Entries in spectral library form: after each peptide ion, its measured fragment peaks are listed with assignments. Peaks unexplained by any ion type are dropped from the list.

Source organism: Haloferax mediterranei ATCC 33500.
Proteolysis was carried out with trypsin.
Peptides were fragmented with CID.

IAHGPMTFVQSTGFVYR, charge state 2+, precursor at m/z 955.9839
110.0691|64[imm. H]  304.1729|12[b3-H2O]  321.1526|16[y2-NH3]
322.1848|83[b3]  379.2090|72[b4]  437.2500|10[y3]
476.2592|10[b5]  742.3929|10[y6]  795.3818|11[y14^2]
829.4338|19[y7]  863.9205|100[y15^2]  947.4795|14[p-NH3^2]
1056.5492|11[y9]  1304.6842|10[y11]  1589.7632|17[y14]
Confidence in the match: confident

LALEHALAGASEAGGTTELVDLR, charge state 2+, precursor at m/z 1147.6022
175.1174|34[y1]  288.2026|100[y2]  564.3036|6[b5]
635.3499|19[b6]  748.4440|30[b7]  801.4742|8[b8-H2O]
819.4707|17[b8]  876.4861|8[b9]  947.5336|22[b10]
989.9710|6[y20-H2O^2]  999.0032|8[y20^2]  1060.5503|6[y10]
1131.5734|8[y11]  1138.5836|10[p-H2O^2]  1475.7162|20[y15]
1546.7539|11[y16]  1550.8030|6[b17]  1659.8339|8[y17]
Confidence in the match: confident